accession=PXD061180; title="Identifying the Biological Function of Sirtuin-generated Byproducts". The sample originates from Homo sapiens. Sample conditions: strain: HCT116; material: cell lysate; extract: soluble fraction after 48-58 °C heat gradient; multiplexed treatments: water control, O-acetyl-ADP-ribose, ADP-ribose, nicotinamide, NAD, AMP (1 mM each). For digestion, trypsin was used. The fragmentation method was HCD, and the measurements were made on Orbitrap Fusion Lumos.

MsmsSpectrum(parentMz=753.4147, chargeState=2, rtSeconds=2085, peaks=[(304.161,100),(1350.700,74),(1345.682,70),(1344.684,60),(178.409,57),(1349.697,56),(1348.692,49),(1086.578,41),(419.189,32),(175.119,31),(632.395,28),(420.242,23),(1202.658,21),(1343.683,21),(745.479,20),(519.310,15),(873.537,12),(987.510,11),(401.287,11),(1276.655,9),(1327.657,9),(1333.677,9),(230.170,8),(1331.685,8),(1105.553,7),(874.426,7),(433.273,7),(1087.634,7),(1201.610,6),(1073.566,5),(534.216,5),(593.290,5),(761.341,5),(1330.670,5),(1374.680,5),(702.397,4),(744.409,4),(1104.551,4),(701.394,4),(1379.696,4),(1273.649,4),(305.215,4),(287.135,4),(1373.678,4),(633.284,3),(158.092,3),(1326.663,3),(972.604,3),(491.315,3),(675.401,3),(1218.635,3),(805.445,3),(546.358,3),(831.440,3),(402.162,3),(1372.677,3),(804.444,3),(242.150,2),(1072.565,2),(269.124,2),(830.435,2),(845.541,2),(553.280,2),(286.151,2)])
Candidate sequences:
1) [TMTpro]-DVLLQVDDER [90%]
Mods: a TMTpro tag on the N-terminus | Calculated mass: 1504.8058 Da | Explained intensity: 42% | Backbone bonds with an ion: 9 of 9 | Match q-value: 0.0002 | Observed mass: 1504.815 Da
Fragment assignments: 158.092 [y1-NH3], 175.119 [y1], 242.150 [LQ internal], 286.151 [y2-H2O], 287.135 [y2-NH3], 304.161 [y2], 305.215 [whole tag], 402.162 [y3-NH3], 419.189 [y3], 420.242 [b1], 491.315 [a2], 519.310 [b2], 534.216 [y4], 632.395 [b3], 633.284 [y5], 744.409 [precursor-H2O^2], 745.479 [b4], 761.341 [y6], 845.541 [a5], 873.537 [b5], 874.426 [y7], 972.604 [b6], 987.510 [y8], 1086.578 [y9], 1087.634 [b7], 1202.658 [b8]